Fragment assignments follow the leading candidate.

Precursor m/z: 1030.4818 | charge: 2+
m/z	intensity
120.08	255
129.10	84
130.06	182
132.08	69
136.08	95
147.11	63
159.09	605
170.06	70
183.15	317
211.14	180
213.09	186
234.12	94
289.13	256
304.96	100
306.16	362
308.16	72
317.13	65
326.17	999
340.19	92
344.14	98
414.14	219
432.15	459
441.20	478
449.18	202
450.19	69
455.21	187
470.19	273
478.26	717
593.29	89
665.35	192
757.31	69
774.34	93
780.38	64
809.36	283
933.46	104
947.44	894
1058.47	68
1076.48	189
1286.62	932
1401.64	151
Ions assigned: 147.11 y1+ | 478.26 y4+ | 593.29 y5+ | 947.44 y8+ | 1076.48 y9+ | 1286.62 y11+ | 1401.64 y12+ | 449.18 b3+ | 774.34 b6+ | 129.10 y1-H2O+ | 1058.47 y9-H2O+ | 306.16 a2+ | 183.15 int. PL-CO | 211.14 int. PL | 213.09 int. DP | 326.17 int. DPL | 340.19 int. PLE | 441.20 int. DPLD | 455.21 int. DPLE | 470.19 int. PEQD | 665.35 int. PLDPLE | 120.08 immonium F | 159.09 immonium W
Potential peptides: {"WFDPLDPLEPEQDPFSK": "very strong"}
Elemental formula: C97H134N20O30; Monoisotopic mass: 2058.9575 Da; Intensity explained: 76%; Bond coverage: 8 of 16; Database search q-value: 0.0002; Measured neutral mass: 2058.949 Da; Order not fixed by the main ion series: W1-D3, P4-L5, P7-L8, P10-Q12, P14-S16

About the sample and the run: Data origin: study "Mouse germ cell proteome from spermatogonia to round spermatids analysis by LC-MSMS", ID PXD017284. Derived from Mus musculus. Sample conditions: material: male germ cells; fraction: fraction 1. The proteins were cleaved with trypsin. Run on Q Exactive HF, fragmented with HCD.